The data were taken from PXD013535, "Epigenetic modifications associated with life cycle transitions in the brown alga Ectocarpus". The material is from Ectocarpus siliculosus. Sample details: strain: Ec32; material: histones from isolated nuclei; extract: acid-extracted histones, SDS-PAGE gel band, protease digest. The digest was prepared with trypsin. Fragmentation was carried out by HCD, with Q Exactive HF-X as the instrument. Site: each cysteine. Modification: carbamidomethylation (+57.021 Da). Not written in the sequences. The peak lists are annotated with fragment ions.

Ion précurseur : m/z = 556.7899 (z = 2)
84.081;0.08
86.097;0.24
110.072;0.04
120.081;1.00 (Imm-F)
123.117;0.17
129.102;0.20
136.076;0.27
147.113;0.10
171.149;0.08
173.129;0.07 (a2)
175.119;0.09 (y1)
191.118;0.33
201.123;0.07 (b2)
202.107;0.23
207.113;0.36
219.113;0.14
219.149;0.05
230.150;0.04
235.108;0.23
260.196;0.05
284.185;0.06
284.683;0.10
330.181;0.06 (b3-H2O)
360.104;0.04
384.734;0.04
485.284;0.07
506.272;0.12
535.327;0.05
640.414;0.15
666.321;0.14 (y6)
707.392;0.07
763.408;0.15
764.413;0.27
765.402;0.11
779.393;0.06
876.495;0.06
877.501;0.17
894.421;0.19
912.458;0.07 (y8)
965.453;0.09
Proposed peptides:
  VTFVGEGFTR (prob. 0.90)
Modifications: none; Monoisotopic mass: 1111.5662 Da; Error: -0.9 ppm; Share of listed intensity explained: 25%; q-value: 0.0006; Neutral mass: 1111.565 Da